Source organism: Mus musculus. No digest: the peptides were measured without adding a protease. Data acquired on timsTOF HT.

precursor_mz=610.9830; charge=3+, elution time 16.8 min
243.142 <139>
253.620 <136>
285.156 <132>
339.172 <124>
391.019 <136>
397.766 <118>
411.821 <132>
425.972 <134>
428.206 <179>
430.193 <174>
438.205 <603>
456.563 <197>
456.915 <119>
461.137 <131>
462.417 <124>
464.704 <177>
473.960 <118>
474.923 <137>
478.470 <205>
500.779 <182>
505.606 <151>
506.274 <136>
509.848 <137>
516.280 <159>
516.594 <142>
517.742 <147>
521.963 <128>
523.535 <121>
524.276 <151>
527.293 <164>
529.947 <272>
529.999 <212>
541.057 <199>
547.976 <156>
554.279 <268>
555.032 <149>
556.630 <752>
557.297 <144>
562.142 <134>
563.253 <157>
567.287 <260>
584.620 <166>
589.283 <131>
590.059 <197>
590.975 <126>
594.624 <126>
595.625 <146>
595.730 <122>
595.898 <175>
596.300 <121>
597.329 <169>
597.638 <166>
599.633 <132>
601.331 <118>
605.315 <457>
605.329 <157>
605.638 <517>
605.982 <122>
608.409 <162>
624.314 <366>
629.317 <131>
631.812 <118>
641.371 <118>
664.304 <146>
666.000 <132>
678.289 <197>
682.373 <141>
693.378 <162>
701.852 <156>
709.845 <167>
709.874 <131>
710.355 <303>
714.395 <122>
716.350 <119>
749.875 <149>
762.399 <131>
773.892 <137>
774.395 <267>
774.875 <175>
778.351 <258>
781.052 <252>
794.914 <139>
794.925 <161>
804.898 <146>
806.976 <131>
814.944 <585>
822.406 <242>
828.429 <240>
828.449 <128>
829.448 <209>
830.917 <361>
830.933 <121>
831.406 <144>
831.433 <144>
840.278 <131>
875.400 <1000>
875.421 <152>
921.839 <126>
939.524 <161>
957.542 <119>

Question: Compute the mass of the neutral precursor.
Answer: 1829.927 Da [(m/z − 1.00728) × 3].

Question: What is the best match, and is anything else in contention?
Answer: GLNKNGPFKPNYYRY
Estimated confidence: 0.99
Could also be: n/a

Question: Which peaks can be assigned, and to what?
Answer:
  285.156 b3+
  438.205 y6++
  527.293 b5+
  554.279 y13+++
  567.287 b6-NH3+
  624.314 y9++
  664.304 y4+
  709.845 y11++
  773.892 y12++
  778.351 y5+
  822.406 y13-NH3++
  828.429 b8+
  830.917 y13++
  875.400 y6+